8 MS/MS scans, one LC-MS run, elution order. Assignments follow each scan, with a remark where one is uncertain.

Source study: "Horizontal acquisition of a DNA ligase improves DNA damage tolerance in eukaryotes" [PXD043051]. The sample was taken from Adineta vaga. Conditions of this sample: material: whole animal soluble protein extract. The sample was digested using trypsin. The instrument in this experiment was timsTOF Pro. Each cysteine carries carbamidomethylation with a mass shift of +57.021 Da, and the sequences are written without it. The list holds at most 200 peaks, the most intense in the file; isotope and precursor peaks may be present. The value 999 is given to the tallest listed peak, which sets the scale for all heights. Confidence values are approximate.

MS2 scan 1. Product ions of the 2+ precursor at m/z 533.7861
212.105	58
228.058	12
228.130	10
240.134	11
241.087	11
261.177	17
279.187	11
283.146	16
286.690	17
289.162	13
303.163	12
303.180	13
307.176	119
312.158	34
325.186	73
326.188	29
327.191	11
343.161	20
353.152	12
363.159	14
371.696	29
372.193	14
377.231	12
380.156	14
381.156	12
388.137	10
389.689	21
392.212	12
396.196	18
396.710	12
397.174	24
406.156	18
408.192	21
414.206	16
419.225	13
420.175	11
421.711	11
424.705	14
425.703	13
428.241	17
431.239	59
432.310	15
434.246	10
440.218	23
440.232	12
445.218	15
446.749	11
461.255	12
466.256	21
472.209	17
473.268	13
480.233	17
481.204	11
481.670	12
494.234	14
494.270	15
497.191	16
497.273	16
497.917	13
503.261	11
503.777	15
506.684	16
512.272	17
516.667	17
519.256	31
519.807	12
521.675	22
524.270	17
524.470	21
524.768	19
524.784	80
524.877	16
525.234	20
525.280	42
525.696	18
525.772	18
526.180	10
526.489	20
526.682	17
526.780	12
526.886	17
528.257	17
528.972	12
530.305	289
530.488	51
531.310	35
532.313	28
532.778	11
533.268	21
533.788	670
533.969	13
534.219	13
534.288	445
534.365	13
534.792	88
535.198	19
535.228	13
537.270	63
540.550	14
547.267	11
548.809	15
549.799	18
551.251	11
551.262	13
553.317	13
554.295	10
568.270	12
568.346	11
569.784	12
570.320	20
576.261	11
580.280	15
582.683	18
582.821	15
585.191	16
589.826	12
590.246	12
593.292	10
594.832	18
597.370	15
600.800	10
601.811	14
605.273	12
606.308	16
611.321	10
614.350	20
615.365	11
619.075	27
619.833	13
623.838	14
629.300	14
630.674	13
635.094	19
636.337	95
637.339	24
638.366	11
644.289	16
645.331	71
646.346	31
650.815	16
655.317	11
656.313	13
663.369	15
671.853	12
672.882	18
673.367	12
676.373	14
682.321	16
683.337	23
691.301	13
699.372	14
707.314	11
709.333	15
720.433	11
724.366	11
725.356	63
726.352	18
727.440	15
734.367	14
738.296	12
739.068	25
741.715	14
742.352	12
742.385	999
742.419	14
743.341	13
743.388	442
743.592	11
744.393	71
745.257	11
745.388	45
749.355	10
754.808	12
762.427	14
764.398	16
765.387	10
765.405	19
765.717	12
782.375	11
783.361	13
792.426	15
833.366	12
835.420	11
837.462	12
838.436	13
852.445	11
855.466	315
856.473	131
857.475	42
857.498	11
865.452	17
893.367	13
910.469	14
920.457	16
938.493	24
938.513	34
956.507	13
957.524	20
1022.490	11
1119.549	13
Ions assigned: y2 +QR 303.180 | y3 +Q 431.239 | y4 +V 530.305 | y5 +D 645.331 | y6 +P 742.385 | y6^2 371.696 | y7 +L 855.466 | y7^2 428.241 | y8 +T[Dehydrated] 938.513 | b2 +QT[Dehydrated] 212.105 | b3 +L 325.186 | b5 +PD 537.270 | b6 +V 636.337 | b7 +Q 764.398 | y3-NH3 414.206 | y6-H2O 724.366 | y6-NH3 725.356 | y7-H2O 837.462 | y7-NH3 838.436 | b3-H2O 307.176 | b5-H2O 519.256 | p-H2O^2 524.784 | p^2 533.788 | internal PDV 312.158 | internal DVQ 343.161 | internal PDVQ 440.218 | b3 13C 326.188 | b3 13C2 327.191 | y4 13C 531.310 | p^2 13C 534.288 | p^2 13C2 534.792 | b6 13C 637.339 | y6 13C 743.388 | y6 13C2 744.393 | y7 13C 856.473 | y7 13C2 857.475
Possible sequences:
1. QT[Dehydrated]LPDVQQR	good, 90%

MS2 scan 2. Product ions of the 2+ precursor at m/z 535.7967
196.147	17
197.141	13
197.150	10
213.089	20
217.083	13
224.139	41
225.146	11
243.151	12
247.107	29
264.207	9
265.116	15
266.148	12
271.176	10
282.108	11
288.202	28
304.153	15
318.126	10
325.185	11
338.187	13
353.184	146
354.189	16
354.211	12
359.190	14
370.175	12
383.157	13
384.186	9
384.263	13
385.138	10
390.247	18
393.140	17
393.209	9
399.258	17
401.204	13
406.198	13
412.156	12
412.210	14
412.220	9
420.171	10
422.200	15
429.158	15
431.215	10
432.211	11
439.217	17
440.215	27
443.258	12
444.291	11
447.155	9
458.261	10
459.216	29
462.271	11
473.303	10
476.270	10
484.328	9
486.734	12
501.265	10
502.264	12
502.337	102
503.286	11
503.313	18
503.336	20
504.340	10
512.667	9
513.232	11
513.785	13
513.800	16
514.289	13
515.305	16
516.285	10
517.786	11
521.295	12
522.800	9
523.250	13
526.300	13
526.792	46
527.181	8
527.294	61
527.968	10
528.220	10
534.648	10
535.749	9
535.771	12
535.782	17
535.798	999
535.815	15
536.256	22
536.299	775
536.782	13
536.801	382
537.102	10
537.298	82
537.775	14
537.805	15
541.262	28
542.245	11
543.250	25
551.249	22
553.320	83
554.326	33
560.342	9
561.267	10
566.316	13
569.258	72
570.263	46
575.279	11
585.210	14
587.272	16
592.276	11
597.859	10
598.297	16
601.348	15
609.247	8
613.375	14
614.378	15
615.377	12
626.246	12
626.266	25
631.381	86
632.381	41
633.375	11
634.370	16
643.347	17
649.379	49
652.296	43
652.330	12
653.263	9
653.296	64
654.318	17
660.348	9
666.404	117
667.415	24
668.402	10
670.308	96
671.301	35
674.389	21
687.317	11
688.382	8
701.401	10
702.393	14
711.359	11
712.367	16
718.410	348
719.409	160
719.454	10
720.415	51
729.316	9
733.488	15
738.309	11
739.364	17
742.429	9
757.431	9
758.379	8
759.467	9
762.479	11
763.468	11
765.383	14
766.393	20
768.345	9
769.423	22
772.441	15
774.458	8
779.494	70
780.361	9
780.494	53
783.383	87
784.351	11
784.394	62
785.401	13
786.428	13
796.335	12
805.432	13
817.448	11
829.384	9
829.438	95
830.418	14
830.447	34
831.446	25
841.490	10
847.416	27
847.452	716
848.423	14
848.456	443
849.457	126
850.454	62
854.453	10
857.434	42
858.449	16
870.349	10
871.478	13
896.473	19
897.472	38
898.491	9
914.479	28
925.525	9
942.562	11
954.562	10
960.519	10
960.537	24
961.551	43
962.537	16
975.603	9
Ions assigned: no assignments
Possible sequences: unassigned

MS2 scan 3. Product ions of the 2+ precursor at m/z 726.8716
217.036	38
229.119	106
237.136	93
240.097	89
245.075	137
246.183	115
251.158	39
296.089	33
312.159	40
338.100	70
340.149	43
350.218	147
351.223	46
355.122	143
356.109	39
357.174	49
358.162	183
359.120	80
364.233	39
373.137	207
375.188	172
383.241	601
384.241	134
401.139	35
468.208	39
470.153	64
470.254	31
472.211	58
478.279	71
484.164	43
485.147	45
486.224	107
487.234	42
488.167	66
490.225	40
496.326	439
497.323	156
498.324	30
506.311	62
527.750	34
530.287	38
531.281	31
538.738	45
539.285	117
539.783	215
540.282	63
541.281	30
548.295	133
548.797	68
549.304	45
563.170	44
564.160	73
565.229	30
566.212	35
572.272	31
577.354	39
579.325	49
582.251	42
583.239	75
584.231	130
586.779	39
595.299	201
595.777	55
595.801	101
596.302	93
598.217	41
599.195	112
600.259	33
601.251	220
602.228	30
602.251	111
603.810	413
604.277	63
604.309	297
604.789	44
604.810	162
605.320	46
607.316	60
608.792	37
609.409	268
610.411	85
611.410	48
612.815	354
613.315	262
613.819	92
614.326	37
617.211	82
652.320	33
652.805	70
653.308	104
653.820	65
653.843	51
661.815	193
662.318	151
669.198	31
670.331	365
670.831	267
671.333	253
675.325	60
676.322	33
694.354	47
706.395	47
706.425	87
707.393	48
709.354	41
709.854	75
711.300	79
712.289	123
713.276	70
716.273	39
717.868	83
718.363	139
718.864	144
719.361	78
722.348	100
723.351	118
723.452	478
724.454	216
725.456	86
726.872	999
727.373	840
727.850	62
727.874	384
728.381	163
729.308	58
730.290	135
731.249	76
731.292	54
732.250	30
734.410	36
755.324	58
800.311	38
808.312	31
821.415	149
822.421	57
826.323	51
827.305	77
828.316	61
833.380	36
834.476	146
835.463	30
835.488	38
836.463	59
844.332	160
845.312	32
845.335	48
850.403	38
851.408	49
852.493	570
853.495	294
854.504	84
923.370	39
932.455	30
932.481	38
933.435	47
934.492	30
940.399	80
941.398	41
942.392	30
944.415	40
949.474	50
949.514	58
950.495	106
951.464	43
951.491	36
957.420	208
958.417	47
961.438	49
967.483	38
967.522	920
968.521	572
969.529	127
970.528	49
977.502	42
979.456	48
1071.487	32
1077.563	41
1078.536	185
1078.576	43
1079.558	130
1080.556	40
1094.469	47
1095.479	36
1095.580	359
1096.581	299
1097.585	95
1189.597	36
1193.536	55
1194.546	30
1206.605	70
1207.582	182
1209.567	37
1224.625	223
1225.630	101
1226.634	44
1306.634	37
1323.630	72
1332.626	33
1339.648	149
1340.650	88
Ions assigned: no assignments
Possible sequences: no confident match

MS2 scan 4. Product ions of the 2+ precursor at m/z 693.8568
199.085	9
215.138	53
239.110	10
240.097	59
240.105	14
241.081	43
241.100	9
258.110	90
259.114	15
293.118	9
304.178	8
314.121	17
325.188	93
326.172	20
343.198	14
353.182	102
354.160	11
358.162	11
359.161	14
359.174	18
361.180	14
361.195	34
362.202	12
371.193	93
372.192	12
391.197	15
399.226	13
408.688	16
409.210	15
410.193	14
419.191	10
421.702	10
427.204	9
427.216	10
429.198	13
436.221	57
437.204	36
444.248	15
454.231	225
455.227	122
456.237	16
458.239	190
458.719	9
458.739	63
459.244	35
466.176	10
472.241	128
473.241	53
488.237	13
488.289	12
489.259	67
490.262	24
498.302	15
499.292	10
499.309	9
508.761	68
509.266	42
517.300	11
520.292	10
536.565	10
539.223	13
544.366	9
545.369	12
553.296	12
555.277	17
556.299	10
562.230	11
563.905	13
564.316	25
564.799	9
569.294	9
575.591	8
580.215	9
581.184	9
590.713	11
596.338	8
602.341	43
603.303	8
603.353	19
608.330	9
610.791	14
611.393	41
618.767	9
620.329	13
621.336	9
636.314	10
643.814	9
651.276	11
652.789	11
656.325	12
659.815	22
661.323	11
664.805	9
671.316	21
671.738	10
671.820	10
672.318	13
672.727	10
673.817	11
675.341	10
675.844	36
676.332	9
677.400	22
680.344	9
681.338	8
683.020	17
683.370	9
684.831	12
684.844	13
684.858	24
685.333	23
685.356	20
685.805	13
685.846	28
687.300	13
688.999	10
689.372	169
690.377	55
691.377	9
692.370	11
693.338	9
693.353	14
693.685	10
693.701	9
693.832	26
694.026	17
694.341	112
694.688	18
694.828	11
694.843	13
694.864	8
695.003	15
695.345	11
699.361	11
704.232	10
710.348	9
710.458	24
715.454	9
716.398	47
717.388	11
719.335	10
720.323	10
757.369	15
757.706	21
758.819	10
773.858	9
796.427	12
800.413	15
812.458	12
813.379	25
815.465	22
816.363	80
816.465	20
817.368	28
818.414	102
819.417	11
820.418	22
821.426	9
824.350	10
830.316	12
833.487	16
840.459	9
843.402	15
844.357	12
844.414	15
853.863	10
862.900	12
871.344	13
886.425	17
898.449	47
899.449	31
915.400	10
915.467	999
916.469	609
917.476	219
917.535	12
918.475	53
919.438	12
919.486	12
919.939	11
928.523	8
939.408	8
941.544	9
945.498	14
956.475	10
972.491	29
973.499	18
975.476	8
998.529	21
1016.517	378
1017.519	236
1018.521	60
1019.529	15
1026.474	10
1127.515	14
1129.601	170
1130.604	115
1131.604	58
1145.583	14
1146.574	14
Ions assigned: y2 +WR 361.195 | y3 +Q 489.259 | y4 +I 602.341 | y5^2 +T[Dehydrated] 343.198 | y7 +TE 915.467 | y7^2 458.239 | y8 +T 1016.517 | y8^2 508.761 | y9 +I 1129.601 | b2 +EQ 258.110 | b3 +I 371.193 | b4 +T 472.241 | b8 898.449 | y9-H2O^2 556.299 | y10-H2O^2 620.329 | b2-H2O 240.097 | b2-NH3 241.081 | b3-H2O 353.182 | b4-H2O 454.231 | b5-H2O 555.277 | a4 444.248 | p-H2O^2 684.844 | p-NH3^2 685.333 | internal IT 215.138 | internal T[Dehydrated]IQ 325.188 | internal ET[Dehydrated]I 326.172 | b2-H2O 13C 241.100 | b2 13C 259.114 | y2 13C 362.202 | y7^2 13C 458.739 | y7^2 13C2 459.244 | b4 13C 473.241 | y3 13C 490.262 | y8^2 13C 509.266 | b8 13C 899.449 | y7 13C 916.469 | y7 13C2 917.476 | y7 13C3 918.475 | y8 13C 1017.519 | y8 13C2 1018.521 | y8 13C3 1019.529 | y9 13C 1130.604 | y9 13C2 1131.604
Possible sequences:
1. EQITTET[Dehydrated]IQWR	tentative, 45%
2. EQITT[Dehydrated]ETIQWR	speculative, 25%
3. EQITTE[Dehydrated]TIQWR	speculative, 20%

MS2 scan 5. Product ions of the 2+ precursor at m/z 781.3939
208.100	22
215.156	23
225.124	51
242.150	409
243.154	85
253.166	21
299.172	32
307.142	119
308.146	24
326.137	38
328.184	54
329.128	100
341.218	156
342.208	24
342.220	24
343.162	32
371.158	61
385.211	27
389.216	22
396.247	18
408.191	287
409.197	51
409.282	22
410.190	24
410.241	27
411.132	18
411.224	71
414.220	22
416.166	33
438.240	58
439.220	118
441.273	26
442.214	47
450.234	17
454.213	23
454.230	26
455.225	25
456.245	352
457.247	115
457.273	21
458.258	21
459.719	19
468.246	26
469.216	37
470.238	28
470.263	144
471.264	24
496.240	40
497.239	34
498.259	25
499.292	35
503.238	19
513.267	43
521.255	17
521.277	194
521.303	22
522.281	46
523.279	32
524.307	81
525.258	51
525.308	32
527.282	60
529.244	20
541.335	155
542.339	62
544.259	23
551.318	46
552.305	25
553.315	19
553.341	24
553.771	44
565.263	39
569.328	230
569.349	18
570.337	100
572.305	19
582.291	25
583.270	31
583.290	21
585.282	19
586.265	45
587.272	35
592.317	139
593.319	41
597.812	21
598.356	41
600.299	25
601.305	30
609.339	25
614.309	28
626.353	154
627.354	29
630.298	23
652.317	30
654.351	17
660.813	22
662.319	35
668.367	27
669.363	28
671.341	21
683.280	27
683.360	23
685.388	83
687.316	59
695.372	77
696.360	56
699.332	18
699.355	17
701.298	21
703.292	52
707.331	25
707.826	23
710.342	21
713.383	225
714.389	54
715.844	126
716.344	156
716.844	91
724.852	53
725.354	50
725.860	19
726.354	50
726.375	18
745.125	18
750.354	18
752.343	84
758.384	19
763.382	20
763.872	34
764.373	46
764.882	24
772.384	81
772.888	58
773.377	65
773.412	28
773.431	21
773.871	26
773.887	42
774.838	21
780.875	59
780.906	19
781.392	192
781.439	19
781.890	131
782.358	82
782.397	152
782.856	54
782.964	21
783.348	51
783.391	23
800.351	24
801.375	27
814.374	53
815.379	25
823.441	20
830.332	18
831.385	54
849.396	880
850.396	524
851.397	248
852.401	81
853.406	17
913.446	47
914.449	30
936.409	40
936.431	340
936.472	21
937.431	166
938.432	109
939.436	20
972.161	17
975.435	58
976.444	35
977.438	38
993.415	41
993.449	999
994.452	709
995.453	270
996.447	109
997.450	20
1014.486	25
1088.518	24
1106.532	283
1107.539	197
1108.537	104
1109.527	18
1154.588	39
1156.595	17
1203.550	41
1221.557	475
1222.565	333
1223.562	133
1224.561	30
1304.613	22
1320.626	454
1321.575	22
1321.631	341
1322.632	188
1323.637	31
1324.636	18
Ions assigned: no assignments
Possible sequences: unknown

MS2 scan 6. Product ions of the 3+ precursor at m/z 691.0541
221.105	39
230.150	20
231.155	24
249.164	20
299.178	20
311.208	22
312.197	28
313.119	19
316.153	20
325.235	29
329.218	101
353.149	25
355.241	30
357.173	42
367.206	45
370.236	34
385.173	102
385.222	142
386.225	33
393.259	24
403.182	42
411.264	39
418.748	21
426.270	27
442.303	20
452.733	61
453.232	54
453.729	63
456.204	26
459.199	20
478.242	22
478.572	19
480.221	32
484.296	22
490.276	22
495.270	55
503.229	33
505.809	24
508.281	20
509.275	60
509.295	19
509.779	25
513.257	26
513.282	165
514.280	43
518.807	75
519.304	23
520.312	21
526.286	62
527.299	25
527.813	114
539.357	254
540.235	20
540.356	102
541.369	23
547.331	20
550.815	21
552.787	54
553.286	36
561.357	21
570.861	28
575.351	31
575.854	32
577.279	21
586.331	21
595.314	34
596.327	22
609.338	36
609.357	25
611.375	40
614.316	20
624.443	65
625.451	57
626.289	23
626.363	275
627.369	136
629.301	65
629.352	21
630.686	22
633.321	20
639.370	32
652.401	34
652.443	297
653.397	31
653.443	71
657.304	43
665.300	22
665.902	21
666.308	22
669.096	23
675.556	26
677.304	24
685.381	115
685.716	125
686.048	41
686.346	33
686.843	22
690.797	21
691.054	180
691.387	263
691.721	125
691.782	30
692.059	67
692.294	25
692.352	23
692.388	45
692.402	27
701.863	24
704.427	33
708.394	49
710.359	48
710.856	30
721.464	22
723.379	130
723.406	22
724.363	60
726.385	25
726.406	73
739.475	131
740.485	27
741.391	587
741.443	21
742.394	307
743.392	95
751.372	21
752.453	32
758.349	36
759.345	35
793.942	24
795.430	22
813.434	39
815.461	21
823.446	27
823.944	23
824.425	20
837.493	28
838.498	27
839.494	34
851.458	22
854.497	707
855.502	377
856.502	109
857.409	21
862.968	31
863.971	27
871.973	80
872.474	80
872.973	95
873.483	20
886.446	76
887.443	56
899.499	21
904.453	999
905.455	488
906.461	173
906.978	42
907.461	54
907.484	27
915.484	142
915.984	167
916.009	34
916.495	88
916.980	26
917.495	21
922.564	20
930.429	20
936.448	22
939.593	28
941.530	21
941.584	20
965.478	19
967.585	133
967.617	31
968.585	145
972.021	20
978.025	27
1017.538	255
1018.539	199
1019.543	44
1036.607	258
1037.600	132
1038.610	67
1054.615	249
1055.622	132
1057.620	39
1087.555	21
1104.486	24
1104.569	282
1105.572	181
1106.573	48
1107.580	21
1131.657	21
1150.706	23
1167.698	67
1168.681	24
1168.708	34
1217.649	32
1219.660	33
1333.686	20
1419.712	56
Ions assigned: y3 +HTK 385.222 | y4 +Q 513.282 | y5 +I 626.363 | y6 +D 741.391 | y7 +Y 904.453 | y7^2 452.733 | y8 +L 1017.538 | y8^2 509.275 | y9 +S 1104.569 | y9^2 552.787 | y10 +L 1217.649 | y10^2 609.338 | y12 +SD 1419.712 | y12^2 710.359 | y14^2 +LI 823.446 | y15^2 +P 871.973 | y16^2 +S 915.484 | y17^2 +L 972.021 | b3 +KLS 329.218 | b4 +P 426.270 | b5 +L 539.357 | b6 +I 652.443 | b7 +S 739.475 | b7^2 370.236 | b8 +D 854.497 | b9 +L 967.585 | b9^2 484.296 | b10 +S 1054.615 | b10^2 527.813 | b11 +L 1167.698 | b13^2 +YD 723.406 | y2-H2O 230.150 | y3-H2O 367.206 | y4-H2O 495.270 | y6-H2O 723.379 | y6-NH3 724.363 | y7-H2O 886.446 | y9-NH3 1087.555 | y15-H2O^2 862.968 | y16-NH3^2 906.978 | b3-H2O 311.208 | b3-NH3 312.197 | b7-H2O 721.464 | b8-H2O^2 418.748 | b10-H2O 1036.607 | b10-H2O^2 518.807 | b11-H2O^2 575.351 | a6 624.443 | a9 939.593 | p-NH3^3 685.381 | p^3 691.054 | internal ISD 316.153 | internal SDLS 403.182 | internal LSPL 411.264 | internal PLISD 526.286 | internal PLISDL 639.370 | y3 13C 386.225 | y7^2 13C 453.232 | y8^2 13C 509.779 | y4 13C 514.280 | b10-H2O^2 13C 519.304 | b5 13C 540.356 | y9^2 13C 553.286 | b11-H2O^2 13C 575.854 | y5 13C 627.369 | b6 13C 653.443 | p-NH3^3 13C 685.716 | p-NH3^3 13C2 686.048 | p^3 13C 691.387 | p^3 13C2 691.721 | p^3 13C3 692.059 | y12^2 13C 710.856 | b7 13C 740.485 | y6 13C 742.394 | y6 13C2 743.392 | y14^2 13C 823.944 | b8 13C 855.502 | b8 13C2 856.502 | y15^2 13C 872.474 | y15^2 13C2 872.973 | y7-H2O 13C 887.443 | y7 13C 905.455 | y7 13C2 906.461 | y7 13C3 907.461 | y16-NH3^2 13C 907.484 | y16^2 13C 915.984 | b9 13C 968.585 | y8 13C 1018.539 | y8 13C2 1019.543 | b10 13C 1055.622 | y9 13C 1105.572 | y9 13C2 1106.573 | y9 13C3 1107.580 | b11 13C 1168.708
Possible sequences:
1. KLSPLISDLSLYDIQHTK	firm, 99%

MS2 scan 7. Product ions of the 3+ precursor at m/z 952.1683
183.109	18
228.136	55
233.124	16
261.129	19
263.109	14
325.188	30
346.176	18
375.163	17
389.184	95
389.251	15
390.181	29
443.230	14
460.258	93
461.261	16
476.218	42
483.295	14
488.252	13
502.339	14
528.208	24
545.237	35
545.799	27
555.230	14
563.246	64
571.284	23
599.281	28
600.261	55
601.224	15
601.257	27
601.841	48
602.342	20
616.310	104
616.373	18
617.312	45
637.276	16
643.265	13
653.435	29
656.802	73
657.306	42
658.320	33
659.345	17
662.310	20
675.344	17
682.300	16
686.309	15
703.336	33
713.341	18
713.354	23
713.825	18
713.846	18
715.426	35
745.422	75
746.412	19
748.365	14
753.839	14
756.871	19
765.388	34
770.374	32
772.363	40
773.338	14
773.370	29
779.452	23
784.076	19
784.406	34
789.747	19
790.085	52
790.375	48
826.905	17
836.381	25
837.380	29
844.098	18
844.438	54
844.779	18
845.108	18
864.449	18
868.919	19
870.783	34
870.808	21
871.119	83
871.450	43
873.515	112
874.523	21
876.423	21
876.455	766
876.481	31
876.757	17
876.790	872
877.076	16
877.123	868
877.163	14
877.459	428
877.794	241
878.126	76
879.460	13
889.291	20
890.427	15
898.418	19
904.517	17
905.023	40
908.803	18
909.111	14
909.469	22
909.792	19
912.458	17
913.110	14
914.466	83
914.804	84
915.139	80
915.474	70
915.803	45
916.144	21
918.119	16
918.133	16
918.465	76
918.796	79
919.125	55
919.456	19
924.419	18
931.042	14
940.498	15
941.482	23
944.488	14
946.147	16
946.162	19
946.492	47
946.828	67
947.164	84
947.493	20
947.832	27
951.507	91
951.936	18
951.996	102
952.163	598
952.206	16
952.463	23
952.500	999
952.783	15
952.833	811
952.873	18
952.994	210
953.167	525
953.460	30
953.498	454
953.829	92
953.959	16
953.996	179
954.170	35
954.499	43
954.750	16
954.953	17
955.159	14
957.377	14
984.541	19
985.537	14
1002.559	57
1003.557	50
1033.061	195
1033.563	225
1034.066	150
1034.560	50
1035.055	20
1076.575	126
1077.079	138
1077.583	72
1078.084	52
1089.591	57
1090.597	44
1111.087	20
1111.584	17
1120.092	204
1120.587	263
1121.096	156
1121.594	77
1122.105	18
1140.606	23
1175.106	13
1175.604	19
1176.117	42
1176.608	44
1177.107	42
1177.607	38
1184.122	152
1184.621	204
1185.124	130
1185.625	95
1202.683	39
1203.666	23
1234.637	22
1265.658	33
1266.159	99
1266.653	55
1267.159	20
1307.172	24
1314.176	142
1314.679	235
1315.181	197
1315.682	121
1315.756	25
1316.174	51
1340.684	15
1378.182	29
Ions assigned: y3 +LTR 389.251 | y6 +E[Methyl]NV 745.422 | y7 +K 873.515 | y8 +E 1002.559 | y9 +S 1089.591 | y10 +L 1202.683 | y10^2 601.841 | y11 +I 1315.756 | y13^2 +EL 779.452 | y15^2 +HI 904.517 | y16^2 +C 984.541 | y17^2 +P 1033.061 | y18^2 +S 1076.575 | y19^2 +S 1120.092 | y20^2 +Q 1184.122 | y21^2 +Y 1265.658 | y22^2 +P 1314.176 | y22^3 876.455 | y23^3 +N 914.466 | b2 +IN 228.136 | b3 +P 325.188 | b4 +Y 488.252 | b5 +Q 616.310 | b6 +S 703.336 | b7 +S 790.375 | b12^2 713.825 | b13^2 +L 770.374 | b14^2 +I 826.905 | b23^2 1340.684 | y19-H2O^2 1111.087 | y20-H2O^2 1175.106 | b5-NH3 599.281 | b6-NH3 686.309 | b7-H2O 772.363 | b7-NH3 773.338 | b16-NH3^2 918.465 | a4 460.258 | a6 675.344 | p-H2O^3 946.162 | p-NH3^3 946.492 | p^3 952.163 | internal PYQ 389.184 | internal PYQS 476.218 | internal PYQSS 563.246 | internal PCHIE 637.276 | a4 13C 461.261 | y10^2 13C 602.342 | b5 13C 617.312 | b7-H2O 13C 773.370 | y7 13C 874.523 | y22^3 13C 876.790 | y22^3 13C2 877.123 | y22^3 13C3 877.459 | y23^3 13C 914.804 | y23^3 13C2 915.139 | y23^3 13C3 915.474 | p-NH3^3 13C 946.828 | p-NH3^3 13C2 947.164 | p-NH3^3 13C3 947.493 | p^3 13C 952.500 | p^3 13C2 952.833 | p^3 13C3 953.167 | y8 13C 1003.557 | y17^2 13C 1033.563 | y17^2 13C2 1034.066 | y17^2 13C3 1034.560 | y18^2 13C 1077.079 | y18^2 13C2 1077.583 | y18^2 13C3 1078.084 | y9 13C 1090.597 | y19-H2O^2 13C 1111.584 | y19^2 13C 1120.587 | y19^2 13C2 1121.096 | y19^2 13C3 1121.594 | y20-H2O^2 13C 1175.604 | y20^2 13C 1184.621 | y20^2 13C2 1185.124 | y20^2 13C3 1185.625 | y22^2 13C 1314.679 | y22^2 13C2 1315.181 | y22^2 13C3 1315.682
Possible sequences:
1. INPYQSSPCHIELILSEKE[Methyl]NVLTR	tentative, 40%
2. INPYQSSPCHIELILSEKENVLTR[Methyl]	speculative, 25%
3. INPYQSSPCHIEIILSEKENVLTR[Methyl]	speculative, 25%

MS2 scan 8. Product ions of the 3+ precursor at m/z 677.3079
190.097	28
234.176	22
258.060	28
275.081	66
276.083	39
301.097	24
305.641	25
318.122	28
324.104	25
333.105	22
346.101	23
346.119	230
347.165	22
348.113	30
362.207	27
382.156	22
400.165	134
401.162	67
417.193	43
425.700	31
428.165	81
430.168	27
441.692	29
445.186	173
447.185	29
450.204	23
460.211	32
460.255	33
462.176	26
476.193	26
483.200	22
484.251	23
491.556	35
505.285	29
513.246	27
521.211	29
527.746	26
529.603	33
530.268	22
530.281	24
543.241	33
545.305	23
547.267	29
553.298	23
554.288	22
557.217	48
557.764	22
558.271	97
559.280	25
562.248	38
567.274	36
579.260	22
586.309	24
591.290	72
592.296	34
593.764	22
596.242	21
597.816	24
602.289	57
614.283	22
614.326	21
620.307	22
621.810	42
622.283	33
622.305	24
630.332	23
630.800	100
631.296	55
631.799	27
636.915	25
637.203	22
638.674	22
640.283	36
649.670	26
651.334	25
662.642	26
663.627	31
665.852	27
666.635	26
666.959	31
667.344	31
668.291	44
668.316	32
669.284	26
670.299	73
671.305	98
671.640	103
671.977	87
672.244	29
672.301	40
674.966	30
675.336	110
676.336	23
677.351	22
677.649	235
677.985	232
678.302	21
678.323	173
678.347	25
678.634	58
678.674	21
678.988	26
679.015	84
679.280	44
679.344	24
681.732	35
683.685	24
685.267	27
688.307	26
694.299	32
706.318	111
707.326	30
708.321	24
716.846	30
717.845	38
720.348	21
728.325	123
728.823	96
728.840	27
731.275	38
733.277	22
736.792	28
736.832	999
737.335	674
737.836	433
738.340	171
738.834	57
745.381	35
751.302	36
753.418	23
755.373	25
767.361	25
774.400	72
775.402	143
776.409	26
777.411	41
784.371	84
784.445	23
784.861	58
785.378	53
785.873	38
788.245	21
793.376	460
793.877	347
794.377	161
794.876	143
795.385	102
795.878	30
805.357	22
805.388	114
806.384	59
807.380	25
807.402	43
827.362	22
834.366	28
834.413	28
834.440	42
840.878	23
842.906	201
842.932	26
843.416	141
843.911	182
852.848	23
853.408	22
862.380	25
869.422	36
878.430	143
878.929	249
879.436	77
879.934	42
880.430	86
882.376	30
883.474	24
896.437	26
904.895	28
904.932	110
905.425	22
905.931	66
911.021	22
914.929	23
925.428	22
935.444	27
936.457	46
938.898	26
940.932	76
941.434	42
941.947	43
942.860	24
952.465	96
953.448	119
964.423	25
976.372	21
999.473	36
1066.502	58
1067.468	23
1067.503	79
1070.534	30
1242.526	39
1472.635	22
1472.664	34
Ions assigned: no assignments
Possible sequences: no peptide assigned